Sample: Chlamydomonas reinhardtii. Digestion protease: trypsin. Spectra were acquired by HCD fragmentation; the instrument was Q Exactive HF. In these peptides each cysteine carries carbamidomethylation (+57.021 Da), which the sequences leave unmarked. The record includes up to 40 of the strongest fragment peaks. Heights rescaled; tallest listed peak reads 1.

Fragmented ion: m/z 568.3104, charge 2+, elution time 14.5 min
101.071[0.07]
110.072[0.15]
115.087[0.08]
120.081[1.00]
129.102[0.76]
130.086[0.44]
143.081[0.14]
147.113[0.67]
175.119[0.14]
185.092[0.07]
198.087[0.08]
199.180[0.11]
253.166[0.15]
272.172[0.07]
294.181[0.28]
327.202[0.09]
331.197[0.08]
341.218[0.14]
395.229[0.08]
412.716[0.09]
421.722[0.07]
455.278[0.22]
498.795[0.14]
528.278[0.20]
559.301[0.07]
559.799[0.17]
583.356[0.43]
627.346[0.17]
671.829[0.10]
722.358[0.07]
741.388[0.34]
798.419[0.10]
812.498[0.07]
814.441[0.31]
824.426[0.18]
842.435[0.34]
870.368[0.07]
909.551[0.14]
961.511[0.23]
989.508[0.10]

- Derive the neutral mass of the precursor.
  Multiplying (m/z − 1.00728) by 2 gives a neutral mass of 1134.606 Da.

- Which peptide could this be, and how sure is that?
  LREEVNTFK
Match probability: 0.99
Alternatives: none in contention

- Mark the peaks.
  147.11: y1; 294.18: y2; 395.23: y3; 528.28: b4; 627.35: b5; 741.39: b6; 842.44: b7; 421.72: b7++; 989.51: b8; 129.10: y1-H2O; 130.09: y1-NH3; 253.17: b2-NH3; 824.43: b7-H2O; 412.72: b7-H2O++; 814.44: a7; 961.51: a8; 559.30: prec-H2O++; 559.80: prec-NH3++; 120.08: imm(F)